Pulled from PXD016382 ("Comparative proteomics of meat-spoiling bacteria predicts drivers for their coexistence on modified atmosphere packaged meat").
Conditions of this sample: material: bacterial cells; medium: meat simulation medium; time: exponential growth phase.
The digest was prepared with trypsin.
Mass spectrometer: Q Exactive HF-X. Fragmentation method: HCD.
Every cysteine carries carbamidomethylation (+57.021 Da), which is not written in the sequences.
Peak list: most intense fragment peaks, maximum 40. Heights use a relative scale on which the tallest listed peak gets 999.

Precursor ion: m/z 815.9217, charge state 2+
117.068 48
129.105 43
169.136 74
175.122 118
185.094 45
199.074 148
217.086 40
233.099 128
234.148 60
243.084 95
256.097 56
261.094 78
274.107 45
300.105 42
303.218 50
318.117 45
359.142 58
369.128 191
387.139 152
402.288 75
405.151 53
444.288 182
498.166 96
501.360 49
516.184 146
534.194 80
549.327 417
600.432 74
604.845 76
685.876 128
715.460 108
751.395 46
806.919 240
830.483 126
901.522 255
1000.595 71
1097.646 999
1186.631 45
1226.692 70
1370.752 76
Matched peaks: 175.122 y1 +R, 303.218 y2 +K, 402.288 y3 +V, 501.360 y4 +V, 600.432 y5 +V, 715.460 y6 +D, 830.483 y7 +D, 901.522 y8 +A, 1000.595 y9 +V, 1097.646 y10 +P, 549.327 y10++, 1226.692 y11 +E, 1370.752 y13 +GS, 685.876 y13++, 751.395 y14++ +M, 261.094 b2 +EM, 318.117 b3 +G, 405.151 b4 +S, 534.194 b5 +E, 604.845 y11-H2O++, 243.084 b2-H2O, 300.105 b3-H2O, 387.139 b4-H2O, 516.184 b5-H2O, 233.099 a2, 806.919 p-H2O++, 199.074 SE-H2O internal, 217.086 SE internal, 256.097 GSE-H2O internal, 274.107 GSE internal
Call: EMGSEPVADDVVVKR 0.99
Modified residues: none
Chemical formula: C68H115N19O25S
Theoretical neutral mass: 1629.8032 Da
Matched intensity: 83%
Bonds covered: 14 of 14
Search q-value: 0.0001
Precursor neutral mass: 1629.829 Da
Order taken from the database: none